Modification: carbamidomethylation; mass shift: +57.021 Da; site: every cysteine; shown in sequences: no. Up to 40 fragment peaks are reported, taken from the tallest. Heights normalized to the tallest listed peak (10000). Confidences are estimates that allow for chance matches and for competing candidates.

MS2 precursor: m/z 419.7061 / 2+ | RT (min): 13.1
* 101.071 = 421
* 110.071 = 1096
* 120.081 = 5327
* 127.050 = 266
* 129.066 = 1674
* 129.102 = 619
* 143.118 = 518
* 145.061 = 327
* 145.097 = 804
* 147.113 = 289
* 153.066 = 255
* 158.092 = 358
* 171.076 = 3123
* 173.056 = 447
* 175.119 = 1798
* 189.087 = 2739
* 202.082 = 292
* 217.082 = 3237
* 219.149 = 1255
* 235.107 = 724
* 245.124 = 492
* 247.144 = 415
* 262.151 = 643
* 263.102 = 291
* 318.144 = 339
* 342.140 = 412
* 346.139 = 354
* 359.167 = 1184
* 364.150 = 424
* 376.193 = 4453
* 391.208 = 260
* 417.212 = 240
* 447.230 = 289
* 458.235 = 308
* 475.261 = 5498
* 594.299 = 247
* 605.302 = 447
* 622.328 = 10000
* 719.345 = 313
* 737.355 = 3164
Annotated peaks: 120.081: immonium F | 158.092: y1-NH3+ | 175.119: y1+ | 189.087: a2+ | 202.082: int NS | 217.082: b2+ | 219.149: int FV-CO | 235.107: int DF-CO | 245.124: y2-NH3+ | 247.144: int FV | 262.151: y2+ | 263.102: int DF | 346.139: b3-H2O+ | 359.167: y3-NH3+ | 364.150: b3+ | 376.193: y3+ | 458.235: y4-NH3+ | 475.261: y4+ | 605.302: y5-NH3+ | 622.328: y5+ | 719.345: y6-H2O+ | 737.355: y6+
Match: TDFVNSR
ID confidence: very strong, 99%
Modifications: none
Calculated monoisotopic mass: 837.3981 Da

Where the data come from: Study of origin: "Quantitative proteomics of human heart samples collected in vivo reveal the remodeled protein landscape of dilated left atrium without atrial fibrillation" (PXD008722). Sample origin: Homo sapiens. Conditions of this sample: material: right atrium biopsy; clinical group: mitral valve regurgitation; fraction: 4. Protein cleavage by trypsin. The mass spectrometer used was Q Exactive, with HCD as the fragmentation method.